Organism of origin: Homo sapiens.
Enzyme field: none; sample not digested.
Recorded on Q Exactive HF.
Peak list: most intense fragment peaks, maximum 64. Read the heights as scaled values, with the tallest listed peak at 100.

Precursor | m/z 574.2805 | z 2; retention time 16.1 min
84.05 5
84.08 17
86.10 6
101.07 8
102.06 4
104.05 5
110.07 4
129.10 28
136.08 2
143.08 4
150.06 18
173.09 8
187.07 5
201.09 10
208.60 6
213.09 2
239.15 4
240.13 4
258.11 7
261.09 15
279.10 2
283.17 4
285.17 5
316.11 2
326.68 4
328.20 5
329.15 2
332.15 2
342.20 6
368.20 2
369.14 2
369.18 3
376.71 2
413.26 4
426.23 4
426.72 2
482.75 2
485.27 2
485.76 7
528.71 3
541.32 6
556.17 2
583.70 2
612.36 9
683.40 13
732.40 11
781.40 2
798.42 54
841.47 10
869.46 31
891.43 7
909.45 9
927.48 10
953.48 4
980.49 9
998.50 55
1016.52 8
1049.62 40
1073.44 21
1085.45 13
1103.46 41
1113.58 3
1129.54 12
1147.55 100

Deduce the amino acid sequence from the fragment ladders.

The precursor sits at m/z 574.2805 with charge 2+, so the neutral mass is 1146.546 Da.

b series | from N-terminus | start H+ (1.007):
b2 285.17: +284.16 = a mass that would fit Q + R
b3 413.26: +128.09 = K
b4 541.32: +128.06 = Q
b5 612.36: +71.04 = A
b6 683.40: +71.04 = A
b7 798.42: +115.02 = D
b8 869.46: +71.04 = A
b9 998.50: +129.04 = E
Beyond the last b ion, up to the whole peptide (MH+, less water): 131.04 = M

These singly charged ions give only part of the sequence: [gap 284.16]KQAADAEM.

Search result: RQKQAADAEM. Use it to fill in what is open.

The gap of 284.16 is RQ, calculated 284.160.
Its calculated mass is 1146.545 Da, and the precursor gives 1146.546.

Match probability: 99%
Explained peaks: 150.06 [y1] | 279.10 [y2] | 285.17 [b2] | 413.26 [b3] | 541.32 [b4] | 612.36 [b5] | 683.40 [b6] | 342.20 [b6(2+)] | 798.42 [b7] | 869.46 [b8] | 998.50 [b9] | 261.09 [y2-H2O] | 781.40 [b7-NH3] | 426.23 [b8-H2O(2+)] | 426.72 [b8-NH3(2+)] | 980.49 [b9-H2O] | 841.47 [a8] | 1147.55 [prec] | 258.11 [int(AAD)] | 316.11 [int(DAE)] | 329.15 [int(AADA)] | 84.05 [immonium E-H2O] | 84.08 [immonium K-NH3] | 101.07 [immonium Q] | 102.06 [immonium E] | 104.05 [immonium M]